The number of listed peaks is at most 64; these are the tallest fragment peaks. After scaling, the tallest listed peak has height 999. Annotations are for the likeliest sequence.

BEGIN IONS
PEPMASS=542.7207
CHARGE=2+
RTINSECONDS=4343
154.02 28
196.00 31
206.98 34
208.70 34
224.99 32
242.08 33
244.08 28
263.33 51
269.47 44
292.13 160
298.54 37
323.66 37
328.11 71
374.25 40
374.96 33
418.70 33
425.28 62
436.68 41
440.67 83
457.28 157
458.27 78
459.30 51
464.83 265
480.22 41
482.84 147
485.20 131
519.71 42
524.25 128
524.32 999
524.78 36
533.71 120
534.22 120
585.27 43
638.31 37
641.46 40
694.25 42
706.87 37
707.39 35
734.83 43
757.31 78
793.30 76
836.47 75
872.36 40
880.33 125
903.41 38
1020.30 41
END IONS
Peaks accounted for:
292.13 → y2 +SW
585.27 → y5 +GHV
757.31 → y7 +GD
872.36 → y8 +D
436.68 → y8^2
485.20 → y9^2 +P
328.11 → b3 +DPD
694.25 → b7
793.30 → b8 +V
880.33 → b9 +S
440.67 → b9^2
533.71 → p-18^2
Sequences that fit:
- DPDGDGHVSW (almost certain)
Mods: none | Calculated mass: 1083.4258 Da | Precursor mass error: +1.0 ppm | Protein match: 45 kDa calcium-binding protein (SDF4, Q9BRK5) | Protein positions: 150-159 | Order taken from the database: G4-D5, G6-H7

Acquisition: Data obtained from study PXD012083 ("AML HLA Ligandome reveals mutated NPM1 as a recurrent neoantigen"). Sample source (organism): Homo sapiens. The sample: material: peripheral blood mononuclear cells; clinical group: acute myeloid leukemia; extract: HLA-bound peptides (immunoprecipitation). Data were acquired on peptides that had not been treated with a protease. Fragmentation type: CID.